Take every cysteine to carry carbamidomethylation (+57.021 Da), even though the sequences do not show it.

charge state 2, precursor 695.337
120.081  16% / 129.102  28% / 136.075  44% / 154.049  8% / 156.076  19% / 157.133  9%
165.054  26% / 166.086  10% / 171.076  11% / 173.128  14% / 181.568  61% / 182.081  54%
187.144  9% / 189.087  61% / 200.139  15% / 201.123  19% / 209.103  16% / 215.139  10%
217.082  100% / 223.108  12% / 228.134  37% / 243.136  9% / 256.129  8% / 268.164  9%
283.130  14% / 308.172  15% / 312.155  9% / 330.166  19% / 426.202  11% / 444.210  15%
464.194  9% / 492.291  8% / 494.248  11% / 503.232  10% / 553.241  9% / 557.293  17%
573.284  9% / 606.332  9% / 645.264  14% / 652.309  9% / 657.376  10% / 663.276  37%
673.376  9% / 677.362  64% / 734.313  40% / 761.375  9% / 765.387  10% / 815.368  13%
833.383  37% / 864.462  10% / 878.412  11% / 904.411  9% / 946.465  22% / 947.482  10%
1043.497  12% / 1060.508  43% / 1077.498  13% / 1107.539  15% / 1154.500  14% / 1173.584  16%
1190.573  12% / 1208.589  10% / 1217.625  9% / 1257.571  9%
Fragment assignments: 136.075 (imm Y); 182.081 (y1); 189.087 (a2); 200.139 (LN-CO internal); 209.103 (AH internal); 215.139 (EL-CO internal); 217.082 (b2); 228.134 (LN internal); 243.136 (EL internal); 283.130 (y2); 308.172 (VAH internal); 312.155 (b3-H2O); 330.166 (b3); 426.202 (b4-H2O); 444.210 (b4); 557.293 (b5); 645.264 (y6-H2O); 663.276 (y6); 734.313 (y7); 815.368 (y8-H2O); 833.383 (y8); 864.462 (b8); 946.465 (y9); 1043.497 (y10-NH3); 1060.508 (y10); 1107.539 (b11); 1173.584 (y11); 1190.573 (b12-H2O); 1208.589 (b12)
Proposed peptides: {"SELNLVAHADGTY": "99%"}
Molecular formula: C60H92N16O22 | Calculated mass: 1388.6572 Da | Backbone bonds with an ion: 9 of 12 | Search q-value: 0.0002 | Residues the ladder does not order: S1-E2, A9-G11

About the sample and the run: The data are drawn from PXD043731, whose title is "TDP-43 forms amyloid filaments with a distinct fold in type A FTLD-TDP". The sample analysed here came from Homo sapiens. Digestion of the proteins employed chymotrypsin. How were the spectra acquired? On Orbitrap Eclipse, using HCD.